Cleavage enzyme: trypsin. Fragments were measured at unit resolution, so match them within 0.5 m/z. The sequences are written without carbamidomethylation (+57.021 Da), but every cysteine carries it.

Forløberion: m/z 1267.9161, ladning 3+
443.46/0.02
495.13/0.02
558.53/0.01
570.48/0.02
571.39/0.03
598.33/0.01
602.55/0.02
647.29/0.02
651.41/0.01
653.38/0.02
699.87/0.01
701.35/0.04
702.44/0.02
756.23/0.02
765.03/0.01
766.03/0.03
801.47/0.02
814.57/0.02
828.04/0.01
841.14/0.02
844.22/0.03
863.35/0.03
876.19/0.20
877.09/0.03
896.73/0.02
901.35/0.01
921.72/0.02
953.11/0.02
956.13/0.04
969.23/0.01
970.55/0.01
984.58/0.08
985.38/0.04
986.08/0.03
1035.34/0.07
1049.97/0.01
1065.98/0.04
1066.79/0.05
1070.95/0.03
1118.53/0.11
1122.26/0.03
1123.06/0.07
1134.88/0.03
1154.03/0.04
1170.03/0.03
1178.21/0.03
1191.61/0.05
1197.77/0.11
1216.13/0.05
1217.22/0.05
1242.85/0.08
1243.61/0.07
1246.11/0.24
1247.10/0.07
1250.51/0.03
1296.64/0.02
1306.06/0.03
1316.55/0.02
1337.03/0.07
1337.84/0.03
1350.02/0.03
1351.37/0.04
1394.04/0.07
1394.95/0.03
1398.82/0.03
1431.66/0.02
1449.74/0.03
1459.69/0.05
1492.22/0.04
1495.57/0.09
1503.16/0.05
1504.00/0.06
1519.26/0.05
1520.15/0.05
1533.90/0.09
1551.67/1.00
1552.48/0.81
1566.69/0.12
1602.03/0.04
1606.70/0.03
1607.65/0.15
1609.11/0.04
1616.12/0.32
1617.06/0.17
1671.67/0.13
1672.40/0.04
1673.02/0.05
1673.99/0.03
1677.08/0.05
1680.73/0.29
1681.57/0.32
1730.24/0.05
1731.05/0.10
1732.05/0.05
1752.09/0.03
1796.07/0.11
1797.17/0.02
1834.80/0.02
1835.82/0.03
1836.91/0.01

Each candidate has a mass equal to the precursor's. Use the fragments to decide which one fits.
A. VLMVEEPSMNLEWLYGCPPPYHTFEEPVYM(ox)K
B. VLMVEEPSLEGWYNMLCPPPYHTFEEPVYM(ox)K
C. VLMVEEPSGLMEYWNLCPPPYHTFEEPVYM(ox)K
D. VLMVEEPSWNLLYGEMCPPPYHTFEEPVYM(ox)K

A
Matching b and y ions: 21 for A, 17 for B, 14 for C and 13 for D.

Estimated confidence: good, 95%
Interpreted peaks:
1459.69,y(11)
876.19,y(14) 2+
956.13,y(15) 2+
984.58,y(16) 2+
1551.67,y(25) 2+
1616.12,y(26) 2+
1680.73,y(27) 2+
701.35,b(6)
1671.67,b(14)
1834.80,b(15)
1566.69,b(26)-NH3 2+ or b(26)-H2O 2+
1835.82,b(15) 13C